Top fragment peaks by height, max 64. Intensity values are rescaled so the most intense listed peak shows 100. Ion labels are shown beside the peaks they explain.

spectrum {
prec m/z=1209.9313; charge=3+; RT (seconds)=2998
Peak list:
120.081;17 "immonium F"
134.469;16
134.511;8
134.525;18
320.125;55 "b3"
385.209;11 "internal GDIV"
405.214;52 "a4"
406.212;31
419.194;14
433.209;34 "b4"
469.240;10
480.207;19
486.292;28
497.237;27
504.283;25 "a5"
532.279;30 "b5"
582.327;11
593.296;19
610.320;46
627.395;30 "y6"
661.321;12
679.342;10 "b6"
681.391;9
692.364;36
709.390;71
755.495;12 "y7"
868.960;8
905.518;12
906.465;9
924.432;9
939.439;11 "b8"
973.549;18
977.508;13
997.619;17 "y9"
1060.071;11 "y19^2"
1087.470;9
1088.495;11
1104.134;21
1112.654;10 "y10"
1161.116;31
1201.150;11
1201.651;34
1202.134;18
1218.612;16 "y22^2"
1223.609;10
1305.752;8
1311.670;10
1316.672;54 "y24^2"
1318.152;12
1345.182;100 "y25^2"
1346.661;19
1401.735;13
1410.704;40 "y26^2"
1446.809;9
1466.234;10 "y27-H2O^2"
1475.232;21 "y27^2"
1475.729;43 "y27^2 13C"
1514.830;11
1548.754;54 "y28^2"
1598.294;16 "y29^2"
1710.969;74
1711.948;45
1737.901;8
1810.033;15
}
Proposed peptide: FGDIVFEMGPVDSDFEGEGLQFVDEIKGGRIPK
Chance of being right: 0.90
Lower-ranked matches: none
Monoisotopic mass: 3626.7603 Da; Matched intensity: 45%; Cleavages seen: 13 of 32; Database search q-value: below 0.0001; Protein match: Elongation factor G (fusA, F0REZ0); Observed mass: 3626.772 Da; Order not fixed by the main ion series: F1-D3, P10-V11, D12-D14, F15-V23, E25-I26, G28-K33

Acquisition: Species in the dataset: Cellulophaga lytica and Pseudosulfitobacter pseudonitzschiae. Recorded for this sample: material: cells from agar colonies; medium: RMAR agar (1.2% agar). Digestion enzyme: trypsin. The fragmentation method was HCD, and the measurements were made on Orbitrap Exploris 480.